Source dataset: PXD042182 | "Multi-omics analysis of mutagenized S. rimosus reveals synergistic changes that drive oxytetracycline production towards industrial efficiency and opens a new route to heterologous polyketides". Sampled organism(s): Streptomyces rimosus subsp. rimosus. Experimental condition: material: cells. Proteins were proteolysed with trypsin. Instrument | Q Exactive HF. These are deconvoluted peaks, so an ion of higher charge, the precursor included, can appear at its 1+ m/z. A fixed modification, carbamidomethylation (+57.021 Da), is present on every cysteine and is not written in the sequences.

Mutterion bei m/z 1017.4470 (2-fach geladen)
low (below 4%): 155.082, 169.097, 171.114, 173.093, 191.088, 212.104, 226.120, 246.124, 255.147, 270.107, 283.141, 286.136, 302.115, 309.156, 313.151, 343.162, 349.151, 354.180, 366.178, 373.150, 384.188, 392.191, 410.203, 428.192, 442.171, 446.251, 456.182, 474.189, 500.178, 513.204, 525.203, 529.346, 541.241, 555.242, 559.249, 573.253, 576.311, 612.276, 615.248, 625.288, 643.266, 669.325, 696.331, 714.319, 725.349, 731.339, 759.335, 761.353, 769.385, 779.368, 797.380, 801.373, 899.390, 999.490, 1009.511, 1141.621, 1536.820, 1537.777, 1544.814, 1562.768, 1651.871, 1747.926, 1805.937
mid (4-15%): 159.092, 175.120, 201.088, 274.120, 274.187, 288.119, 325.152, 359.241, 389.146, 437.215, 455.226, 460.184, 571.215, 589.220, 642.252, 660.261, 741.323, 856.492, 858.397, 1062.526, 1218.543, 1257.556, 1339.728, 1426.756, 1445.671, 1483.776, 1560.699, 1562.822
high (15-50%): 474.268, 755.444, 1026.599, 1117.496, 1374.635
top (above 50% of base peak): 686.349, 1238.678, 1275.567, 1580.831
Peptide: AESWDAVGTVCGDPDAEVR (confidence 0.99)
Mods: only the fixed ones
Precursor mass error: -0.1 ppm
Intensity explained: 51%
Bond coverage: 14 of 18
Protein: GTP cyclohydrolase 1 type 2 homolog (SRIMR7_28880, A0ABY3Z816)
Residues: 20-38
Peak annotations: 175.120 y1+; 274.187 y2+; 474.268 y4+; 686.349 y6+; 801.373 y7+; 858.397 y8+; 1117.496 y10+; 559.249 y10++; 1218.543 y11+; 1275.567 y12+; 1374.635 y13+; 1445.671 y14+; 1560.699 y15+; 201.088 b2+; 288.119 b3+; 589.220 b5+; 660.261 b6+; 759.335 b7+; 669.325 y6-NH3+; 1257.556 y12-H2O+; 270.107 b3-H2O+; 571.215 b5-H2O+; 642.252 b6-H2O+; 741.323 b7-H2O+; 899.390 b9-H2O+; 173.093 a2+; 731.339 a7+; 171.114 int(AV); 246.124 int(SW-CO); 274.120 int(SW); 302.115 int(WD); 343.162 int(DAVG); 373.150 int(WDA); 389.146 int(SWD); 460.184 int(SWDA); 159.092 immonium W